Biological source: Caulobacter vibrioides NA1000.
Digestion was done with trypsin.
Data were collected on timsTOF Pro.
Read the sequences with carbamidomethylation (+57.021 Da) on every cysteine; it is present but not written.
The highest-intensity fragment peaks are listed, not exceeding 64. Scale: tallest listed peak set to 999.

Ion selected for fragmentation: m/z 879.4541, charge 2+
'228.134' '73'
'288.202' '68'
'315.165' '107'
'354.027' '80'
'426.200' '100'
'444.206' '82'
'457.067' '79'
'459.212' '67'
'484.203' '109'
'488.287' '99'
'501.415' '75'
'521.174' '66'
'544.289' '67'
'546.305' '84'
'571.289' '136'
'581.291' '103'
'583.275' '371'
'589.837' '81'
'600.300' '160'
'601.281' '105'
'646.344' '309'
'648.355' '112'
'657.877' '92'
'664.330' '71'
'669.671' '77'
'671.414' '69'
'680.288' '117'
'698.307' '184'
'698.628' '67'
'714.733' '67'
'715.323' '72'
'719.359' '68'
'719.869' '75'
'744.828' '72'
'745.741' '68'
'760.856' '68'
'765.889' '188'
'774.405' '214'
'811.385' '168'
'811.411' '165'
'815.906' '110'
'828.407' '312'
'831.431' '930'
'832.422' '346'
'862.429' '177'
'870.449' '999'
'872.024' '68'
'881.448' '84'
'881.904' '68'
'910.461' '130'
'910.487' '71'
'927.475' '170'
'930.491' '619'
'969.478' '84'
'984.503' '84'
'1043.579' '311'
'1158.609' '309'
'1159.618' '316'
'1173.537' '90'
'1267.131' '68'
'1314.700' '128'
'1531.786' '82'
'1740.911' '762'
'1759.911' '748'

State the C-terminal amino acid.
That is arginine (R).

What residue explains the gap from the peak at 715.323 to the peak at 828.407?
The separation is 113.084, consistent with leucine or isoleucine (L/I) at residue mass 113.084.

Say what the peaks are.
288.202 y2 +LR; 488.287 y4 +EA; 646.344 y6 +TG; 774.405 y7 +Q; 831.431 y8 +G; 930.491 y9 +V; 1043.579 y10 +L; 1158.609 y11 +D; 1314.700 y13 +GV; 765.889 y15^2 +SE; 228.134 b2 +QV; 315.165 b3 +S; 444.206 b4 +E; 600.300 b6 +GV; 715.323 b7 +D; 828.407 b8 +L; 927.475 b9 +V; 984.503 b10 +G; 571.289 y11-NH3^2; 426.200 b4-H2O; 484.203 b5-NH3; 583.275 b6-NH3; 698.307 b7-NH3; 811.385 b8-NH3; 910.461 b9-NH3; 870.449 parent-H2O^2; 1159.618 y11+i

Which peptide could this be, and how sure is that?
QVSEGVDLVGQTGEALR
Estimated probability: 99%

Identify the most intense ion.
m/z 870.449 is due to parent-H2O^2, that is, the whole peptide after loss of water.

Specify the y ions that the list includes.
y2, y4, y6, y7, y8, y9, y10, y11, y13 and y15.